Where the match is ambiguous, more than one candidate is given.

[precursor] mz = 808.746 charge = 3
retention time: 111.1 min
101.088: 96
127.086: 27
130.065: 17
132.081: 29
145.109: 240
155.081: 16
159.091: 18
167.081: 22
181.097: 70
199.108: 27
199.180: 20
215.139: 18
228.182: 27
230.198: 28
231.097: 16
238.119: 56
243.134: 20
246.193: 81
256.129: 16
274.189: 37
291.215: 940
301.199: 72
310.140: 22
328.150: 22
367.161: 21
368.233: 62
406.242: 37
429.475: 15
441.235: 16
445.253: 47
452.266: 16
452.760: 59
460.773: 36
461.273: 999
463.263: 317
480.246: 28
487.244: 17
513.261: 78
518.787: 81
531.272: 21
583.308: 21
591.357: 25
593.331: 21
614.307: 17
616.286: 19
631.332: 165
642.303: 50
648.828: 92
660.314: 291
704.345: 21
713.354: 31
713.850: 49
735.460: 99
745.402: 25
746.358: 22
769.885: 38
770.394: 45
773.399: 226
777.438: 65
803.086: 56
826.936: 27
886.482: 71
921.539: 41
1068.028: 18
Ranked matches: {"(itraq4)-MGPTELLIEMEDWK(itraq4)GDK(itraq4)": "probable, 90%"}
Mods: an iTRAQ 4-plex tag on the N-terminus, an iTRAQ 4-plex tag on K14 and an iTRAQ 4-plex tag on K17; Protein match: Fibrinogen beta chain (FGB, P02675); Protein's organism: Homo sapiens; Measured neutral mass: 2423.216 Da; Residues the ladder does not order: M1-T4
Peak identities: 291.215 = y(1) | 406.242 = y(2) | 463.263 = y(3) | 735.460 = y(4) | 368.233 = y(4)^2 | 921.539 = y(5) | 461.273 = y(5)^2 | 518.787 = y(6)^2 | 583.308 = y(7)^2 | 648.828 = y(8)^2 | 713.354 = y(9)^2 | 769.885 = y(10)^2 | 531.272 = b(4) | 660.314 = b(5) | 773.399 = b(6) | 886.482 = b(7) | 274.189 = y(1)-NH3 | 445.253 = y(3)-H2O | 452.266 = y(5)-H2O^2 | 452.760 = y(5)-NH3^2 | 704.345 = y(9)-H2O^2 | 513.261 = b(4)-H2O | 642.303 = b(5)-H2O | 745.402 = a(6) | 803.086 = precursor-NH3^3 | 127.086 = internal GP-CO | 155.081 = internal GP | 181.097 = internal PT-H2O | 199.108 = internal PT | 215.139 = internal EL-CO | 231.097 = internal TE | 238.119 = internal GPT-H2O | 243.134 = internal EL | 256.129 = internal GPT | 310.140 = internal PTE-H2O | 328.150 = internal PTE | 441.235 = internal PTEL | 631.332 = internal DWK(itraq4)G | 159.091 = immonium W | 145.109 = tag ion | 713.850 = y(9)^2 iso1 | 770.394 = y(10)^2 iso1

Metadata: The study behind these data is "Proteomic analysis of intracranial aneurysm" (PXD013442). Origin (species): Homo sapiens. Sample details: material: brain vessel tissue; groups in itraq mix: control and three intracranial aneurysm subgroups (pooled). Proteins were digested with trypsin. Fragment spectra were generated by HCD and measured on LTQ Orbitrap.